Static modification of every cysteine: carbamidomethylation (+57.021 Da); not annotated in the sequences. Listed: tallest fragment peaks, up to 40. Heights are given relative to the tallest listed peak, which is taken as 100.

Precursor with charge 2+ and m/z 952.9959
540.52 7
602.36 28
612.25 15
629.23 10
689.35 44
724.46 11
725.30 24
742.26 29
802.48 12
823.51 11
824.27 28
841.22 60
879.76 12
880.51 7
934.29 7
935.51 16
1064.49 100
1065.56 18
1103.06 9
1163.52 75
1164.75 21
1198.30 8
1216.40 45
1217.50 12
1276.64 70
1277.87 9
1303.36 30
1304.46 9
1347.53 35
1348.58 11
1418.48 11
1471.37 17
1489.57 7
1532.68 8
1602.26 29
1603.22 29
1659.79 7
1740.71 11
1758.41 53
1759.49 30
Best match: DGEANAALVDFISSVLGVK
P(correct): 99%
Calculated monoisotopic mass: 1903.9891 Da | Intensity explained: 74% | Backbone bonds with an ion: 11 of 18
Explained peaks: 602.36 is y6 | 689.35 is y7 | 802.48 is y8 | 1064.49 is y10 | 1163.52 is y11 | 1276.64 is y12 | 1347.53 is y13 | 1418.48 is y14 | 1532.68 is y15 | 629.23 is b7 | 742.26 is b8 | 841.22 is b9 | 1216.40 is b12 | 1303.36 is b13 | 1489.57 is b15 | 1659.79 is b17 | 612.25 is b7-17 | 724.46 is b8-18 | 725.30 is b8-17 | 824.27 is b9-17 | 1198.30 is b12-18 | 1740.71 is b18-18 | 1065.56 is y10 iso1 | 1217.50 is b12 iso1 | 1304.46 is b13 iso1 | 1348.58 is y13 iso1

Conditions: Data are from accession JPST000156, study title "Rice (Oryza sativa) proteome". Derived from Oryza sativa. Sample conditions: material: undifferentiated cultured cells; extract: tryptic digest; fraction: IEF fraction 1. Proteolysis was carried out with trypsin. Note that the instrument was LTQ Orbitrap. The fragment scans are low resolution (about ±0.5 m/z).